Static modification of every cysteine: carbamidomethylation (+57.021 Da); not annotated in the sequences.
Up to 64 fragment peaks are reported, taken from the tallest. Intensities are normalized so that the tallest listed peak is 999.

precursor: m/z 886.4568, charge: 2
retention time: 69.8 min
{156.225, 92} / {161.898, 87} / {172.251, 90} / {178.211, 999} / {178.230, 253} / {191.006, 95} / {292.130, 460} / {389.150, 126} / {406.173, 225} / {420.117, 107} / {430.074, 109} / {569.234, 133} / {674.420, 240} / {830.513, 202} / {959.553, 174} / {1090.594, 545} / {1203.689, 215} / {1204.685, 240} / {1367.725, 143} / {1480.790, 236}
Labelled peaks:
* 1090.594 = y9+
* 292.130 = b2+
* 674.420 = y5+
* 1204.685 = y10+ isotope
* 1480.790 = y12+
* 406.173 = b3+
* 1203.689 = y10+
* 830.513 = y7+
* 959.553 = y8+
* 569.234 = b4+
* 389.150 = b3-NH3+
Interpretation: YQNYIMEGVK(gg)ATIK 0.95
Modifications: a diglycine remnant of ubiquitin on K10
Chemical formula: C79H126N20O24S
Precursor error: +0.9 ppm
Intensity explained: 59%
Source protein: E3 ubiquitin-protein ligase RNF114 (RNF114, Q9Y508)
Residues: 113-126
Taxon: Homo sapiens
Measured neutral mass: 1770.899 Da
Stretches of unproven order: Y1-Q2, G8-V9, K10-K14

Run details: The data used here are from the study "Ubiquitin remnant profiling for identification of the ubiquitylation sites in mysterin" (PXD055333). The material is from Homo sapiens. The sample: strain: HEK293T; material: cells; extract: K-ε-GG ubiquitin remnant peptide enrichment. Protease: trypsin. Fragmentation was carried out by HCD, with Orbitrap Fusion Lumos as the instrument.